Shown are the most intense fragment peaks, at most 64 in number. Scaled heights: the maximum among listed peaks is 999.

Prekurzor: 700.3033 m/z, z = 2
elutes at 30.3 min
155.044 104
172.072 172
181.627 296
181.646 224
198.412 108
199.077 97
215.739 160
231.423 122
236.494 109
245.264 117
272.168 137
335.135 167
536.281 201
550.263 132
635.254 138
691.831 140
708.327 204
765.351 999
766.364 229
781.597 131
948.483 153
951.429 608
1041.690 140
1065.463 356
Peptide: GNYNWGGDTYPR [99%]
Modifications: none; Chemical formula: C62H82N18O20; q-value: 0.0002; Protein: Ribonuclease T2-like (RNY1, Q02933); Observed mass: 1398.592 Da
Interpreted peaks: 155.04 b2-NH3, 172.07 b2, 272.17 y2, 335.14 b3, 536.28 y4, 635.25 b5, 708.33 y6, 765.35 y7, 951.43 y8, 1065.46 y9

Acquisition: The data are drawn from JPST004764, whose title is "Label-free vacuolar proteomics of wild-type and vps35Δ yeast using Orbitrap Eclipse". Species of origin: Saccharomyces cerevisiae. Protease used: trypsin. Run on Orbitrap Eclipse, fragmented with HCD.